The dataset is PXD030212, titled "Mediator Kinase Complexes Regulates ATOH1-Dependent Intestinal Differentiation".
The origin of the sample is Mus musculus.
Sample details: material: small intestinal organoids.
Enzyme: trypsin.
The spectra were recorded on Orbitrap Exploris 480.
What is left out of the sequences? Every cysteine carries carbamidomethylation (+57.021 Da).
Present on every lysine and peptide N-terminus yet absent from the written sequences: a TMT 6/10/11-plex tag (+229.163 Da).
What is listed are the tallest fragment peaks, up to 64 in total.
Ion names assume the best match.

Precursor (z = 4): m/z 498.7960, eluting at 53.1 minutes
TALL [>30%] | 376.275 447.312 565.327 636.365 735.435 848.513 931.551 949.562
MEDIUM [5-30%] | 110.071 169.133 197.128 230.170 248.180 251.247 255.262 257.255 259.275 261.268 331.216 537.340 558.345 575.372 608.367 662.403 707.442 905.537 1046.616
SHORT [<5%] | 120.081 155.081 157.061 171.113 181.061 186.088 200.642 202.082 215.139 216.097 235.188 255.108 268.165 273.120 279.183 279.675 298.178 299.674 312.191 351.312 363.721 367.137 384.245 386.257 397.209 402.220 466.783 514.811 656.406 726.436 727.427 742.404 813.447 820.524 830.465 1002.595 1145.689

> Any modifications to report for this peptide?
Nope.

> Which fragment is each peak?
Imm-H at 110.07; internal-PV-CO at 169.13; internal-AV at 171.11; internal-AN at 186.09; internal-PV at 197.13; internal-NS at 202.08; internal-LT at 215.14; internal-SQ at 216.10; intact tag at 230.17; internal-ANS-H2O at 255.11; internal-PVA at 268.17; internal-ANS at 273.12; y3-NH3++ at 279.68; internal-TPV at 298.18; internal-LTP at 312.19; b1+ at 331.22; y1+ at 376.28; y2+ at 447.31; b8-H2O++ at 514.81; a3+ at 537.34; y3-NH3+ at 558.35; b3+ at 565.33; y3+ at 575.37; a4+ at 608.37; b4+ at 636.37; y4+ at 662.40; a5+ at 707.44; b5+ at 735.44; a6+ at 820.52; y6-NH3+ at 830.47; b6+ at 848.51; b7-H2O+ at 931.55; b7+ at 949.56; b8+ at 1046.62; b9+ at 1145.69

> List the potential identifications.
TPHAVLTPVANSQAK - confident, 99%

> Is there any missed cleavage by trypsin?
No missed cleavages.

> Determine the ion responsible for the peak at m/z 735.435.
m/z 735.435 represents b5+, namely the first 5 residues (TPHAV), charge 1+.

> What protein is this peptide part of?
Nuclear pore complex protein Nup214 (Nup214, Q80U93), residues 1156 to 1170.

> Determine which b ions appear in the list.
b1, b3, b4, b5, b6, b7, b8 and b9.